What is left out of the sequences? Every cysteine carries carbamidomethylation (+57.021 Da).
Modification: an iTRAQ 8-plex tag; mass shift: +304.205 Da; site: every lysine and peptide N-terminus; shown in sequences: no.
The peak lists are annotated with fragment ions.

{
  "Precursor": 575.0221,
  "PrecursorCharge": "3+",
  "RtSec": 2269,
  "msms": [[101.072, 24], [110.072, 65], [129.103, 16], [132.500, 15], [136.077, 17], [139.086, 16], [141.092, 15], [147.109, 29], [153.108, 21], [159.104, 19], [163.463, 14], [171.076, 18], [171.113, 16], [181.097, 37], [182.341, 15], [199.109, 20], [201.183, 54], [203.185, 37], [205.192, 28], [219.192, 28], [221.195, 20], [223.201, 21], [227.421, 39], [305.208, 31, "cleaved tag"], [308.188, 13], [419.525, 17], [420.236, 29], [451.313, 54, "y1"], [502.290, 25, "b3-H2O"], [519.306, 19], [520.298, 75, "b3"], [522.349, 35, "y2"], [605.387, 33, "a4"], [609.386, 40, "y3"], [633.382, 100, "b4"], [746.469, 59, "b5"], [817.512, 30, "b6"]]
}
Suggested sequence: GGTILAPTVSAK
Confidence in the match: very high
Chemical formula: C63[13C]14H135N19[15N]2O22
Explained intensity: 42%
Cleavages seen: 7 of 11
Organism: Capra hircus
Neutral mass: 1722.044 Da
Residues whose order the peaks leave open: G1-T3, P7-V9

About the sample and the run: Sample origin: Capra hircus. Experimental condition: strain: Anhui white goat; material: ovary; itraq mix: prepubertal and pubertal ovaries. Protease: trypsin. MS instrument: Q Exactive HF.